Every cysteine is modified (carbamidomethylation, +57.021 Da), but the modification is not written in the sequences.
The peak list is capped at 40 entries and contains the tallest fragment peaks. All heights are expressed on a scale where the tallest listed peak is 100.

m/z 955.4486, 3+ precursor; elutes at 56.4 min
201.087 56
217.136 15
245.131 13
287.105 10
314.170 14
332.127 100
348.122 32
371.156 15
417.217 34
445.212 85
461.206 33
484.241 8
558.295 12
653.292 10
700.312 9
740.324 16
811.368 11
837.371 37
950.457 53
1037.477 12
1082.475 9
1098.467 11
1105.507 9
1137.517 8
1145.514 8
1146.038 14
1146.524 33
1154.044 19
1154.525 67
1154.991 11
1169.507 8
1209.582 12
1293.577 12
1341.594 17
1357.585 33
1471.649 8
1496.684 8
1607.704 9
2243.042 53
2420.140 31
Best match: AEMIIPASDISEHISTAGTEASGTSNM[+15.9949]K
Match confidence: fairly confident, 90%
Modified residues: oxidation on M27
Monoisotopic mass: 2863.3216 Da
Precursor mass error: +0.8 ppm
Cleavages seen: 11 of 27
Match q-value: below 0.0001
Protein: Alpha-1,4 glucan phosphorylase (SMACR_09126, A0A8S8ZGG3)
Location: 708-735
Organism: Sordaria macrospora
Precursor neutral mass: 2863.324 Da
Order taken from the database: A1-E2, A7-I14, S15-T16, G18-E20, G23-K28
Fragment ions:
201.087	b2
217.136	MI-CO internal
245.131	MI internal
332.127	b3
371.156	PASD internal
417.217	a4
445.212	b4
484.241	PASDI internal
558.295	b5
653.292	y6
740.324	y7
811.368	y8
1098.467	y11
1105.507	y22^2
1145.514	y23-NH3^2
1169.507	y12
1357.585	y14
2243.042	y23-CH4SO
2420.140	y24

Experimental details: organism=Sordaria macrospora. Proteins were digested with trypsin.